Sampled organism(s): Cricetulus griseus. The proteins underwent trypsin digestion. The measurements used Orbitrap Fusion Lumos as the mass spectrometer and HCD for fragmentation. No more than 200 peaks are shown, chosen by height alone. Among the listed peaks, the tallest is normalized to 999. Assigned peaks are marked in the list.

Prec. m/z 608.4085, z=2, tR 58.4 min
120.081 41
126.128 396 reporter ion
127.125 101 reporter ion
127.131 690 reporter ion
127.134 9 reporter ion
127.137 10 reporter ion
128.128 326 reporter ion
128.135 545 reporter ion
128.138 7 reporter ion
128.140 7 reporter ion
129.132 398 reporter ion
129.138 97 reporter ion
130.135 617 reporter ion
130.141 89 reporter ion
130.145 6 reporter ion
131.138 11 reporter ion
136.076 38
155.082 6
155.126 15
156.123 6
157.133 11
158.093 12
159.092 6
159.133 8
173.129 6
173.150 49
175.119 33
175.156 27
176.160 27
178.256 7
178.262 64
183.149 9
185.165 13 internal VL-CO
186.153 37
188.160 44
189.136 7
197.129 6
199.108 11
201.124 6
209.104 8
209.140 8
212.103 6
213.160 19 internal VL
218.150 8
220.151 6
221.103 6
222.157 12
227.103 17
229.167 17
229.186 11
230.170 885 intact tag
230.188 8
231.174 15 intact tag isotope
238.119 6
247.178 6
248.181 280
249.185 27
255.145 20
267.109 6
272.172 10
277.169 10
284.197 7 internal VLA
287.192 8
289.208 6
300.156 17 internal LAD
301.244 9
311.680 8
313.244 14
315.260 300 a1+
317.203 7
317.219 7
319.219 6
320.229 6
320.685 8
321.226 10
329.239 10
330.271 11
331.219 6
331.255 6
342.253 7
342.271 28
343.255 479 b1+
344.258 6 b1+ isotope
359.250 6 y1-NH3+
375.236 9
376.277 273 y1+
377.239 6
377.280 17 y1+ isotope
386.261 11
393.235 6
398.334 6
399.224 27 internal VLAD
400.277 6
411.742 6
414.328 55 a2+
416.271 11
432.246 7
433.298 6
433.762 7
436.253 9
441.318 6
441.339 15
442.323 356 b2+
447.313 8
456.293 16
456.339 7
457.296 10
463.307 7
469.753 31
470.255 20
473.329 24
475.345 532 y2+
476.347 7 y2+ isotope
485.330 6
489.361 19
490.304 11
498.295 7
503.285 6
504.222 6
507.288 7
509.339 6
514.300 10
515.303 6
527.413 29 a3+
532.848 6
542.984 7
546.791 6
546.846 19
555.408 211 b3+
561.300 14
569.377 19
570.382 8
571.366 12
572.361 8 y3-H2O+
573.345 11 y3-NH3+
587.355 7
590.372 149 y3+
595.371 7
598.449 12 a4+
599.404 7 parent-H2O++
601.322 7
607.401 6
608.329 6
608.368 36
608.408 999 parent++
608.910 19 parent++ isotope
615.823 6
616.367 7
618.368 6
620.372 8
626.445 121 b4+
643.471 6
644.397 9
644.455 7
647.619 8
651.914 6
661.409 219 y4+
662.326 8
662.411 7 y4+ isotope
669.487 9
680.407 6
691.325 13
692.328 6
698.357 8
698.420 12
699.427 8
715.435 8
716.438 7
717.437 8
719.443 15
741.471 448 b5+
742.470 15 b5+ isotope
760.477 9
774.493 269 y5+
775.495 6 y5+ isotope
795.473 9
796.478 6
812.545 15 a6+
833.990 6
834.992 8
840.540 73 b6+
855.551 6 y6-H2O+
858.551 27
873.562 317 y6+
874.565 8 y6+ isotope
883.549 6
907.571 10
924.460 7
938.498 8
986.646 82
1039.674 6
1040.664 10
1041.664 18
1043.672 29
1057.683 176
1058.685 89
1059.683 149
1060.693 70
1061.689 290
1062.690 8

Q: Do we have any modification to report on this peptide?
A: Yes. Present: a TMT 6/10/11-plex tag on the N-terminus and a TMT 6/10/11-plex tag on K7.

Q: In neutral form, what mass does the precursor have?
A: 1214.802 Da, i.e. (m/z − 1.00728) × 2.

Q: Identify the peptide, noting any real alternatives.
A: (+229.16)-IVLADVK(+229.16)
Conf.: 0.98
Next best: none in contention

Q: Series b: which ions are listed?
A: b1, b2, b3, b4, b5 and b6.